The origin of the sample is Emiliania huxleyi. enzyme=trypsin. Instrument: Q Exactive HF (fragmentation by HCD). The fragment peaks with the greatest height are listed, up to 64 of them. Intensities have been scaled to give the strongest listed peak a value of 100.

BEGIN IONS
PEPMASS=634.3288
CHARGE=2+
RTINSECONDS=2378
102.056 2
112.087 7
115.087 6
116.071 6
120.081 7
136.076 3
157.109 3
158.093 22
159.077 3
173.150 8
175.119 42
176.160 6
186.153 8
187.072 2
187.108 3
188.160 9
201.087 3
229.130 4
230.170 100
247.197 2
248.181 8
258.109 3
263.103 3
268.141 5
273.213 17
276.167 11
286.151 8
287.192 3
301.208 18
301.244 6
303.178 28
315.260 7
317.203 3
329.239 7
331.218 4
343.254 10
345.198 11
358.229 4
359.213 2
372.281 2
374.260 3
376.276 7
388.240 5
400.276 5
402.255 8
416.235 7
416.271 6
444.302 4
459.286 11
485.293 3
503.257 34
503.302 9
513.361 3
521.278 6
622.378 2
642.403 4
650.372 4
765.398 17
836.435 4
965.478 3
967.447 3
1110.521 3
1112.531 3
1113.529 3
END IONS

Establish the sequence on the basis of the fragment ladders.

Given a precursor m/z of 634.3288 and a charge of 2+, the neutral mass equals 1266.643 Da.

Here is the y series, read from the C-terminus and starting from water plus a proton (19.018):
y1 175.119: +156.101 = R
y? 303.178: +128.059 = a gap consistent with Q, or A + G
y? 503.257: +200.079 = a gap consistent with A + E
y? 967.447: +464.190 = residues left unassigned
Last y -> MH+ (whole peptide): 300.20 = A with the terminal +229.16

The b series goes from the N-terminus, and its starting value is a proton (1.007):
b1 301.208: +300.201 = A with the terminal +229.16
b2 402.255: +101.047 = T
b3 503.302: +101.047 = T
b4 650.372: +147.070 = F
b5 765.398: +115.026 = D
b6 836.435: +71.037 = A
b7 965.478: +129.043 = E
Going from the last b ion to the whole peptide (MH+ minus water): 284.16 = a gap consistent with Q + R

What the steps support is [TMT6plex]-ATTFDAE<128.059>R; they leave the rest open.

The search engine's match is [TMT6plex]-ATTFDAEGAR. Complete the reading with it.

Gap 128.059 -> GA (128.059)
Peptide mass: 1266.641 Da (calculated).

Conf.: high, 99%
Ions assigned:
102.056  immonium E
112.087  immonium R-NH3
120.081  immonium F
157.109  y(1)-H2O
158.093  y(1)-NH3
159.077  DA-CO internal
175.119  y(1)
187.072  DA internal
201.087  AE internal
229.130  y(2)-NH3
230.170  intact tag
258.109  AEG internal
263.103  FD internal
273.213  a(1)
286.151  y(3)-NH3
301.208  b(1)
303.178  y(3)
374.260  a(2)
402.255  b(2)
485.293  b(3)-H2O
503.257  y(5)
503.302  b(3)
622.378  a(4)
650.372  b(4)
765.398  b(5)
836.435  b(6)
965.478  b(7)
967.447  y(9)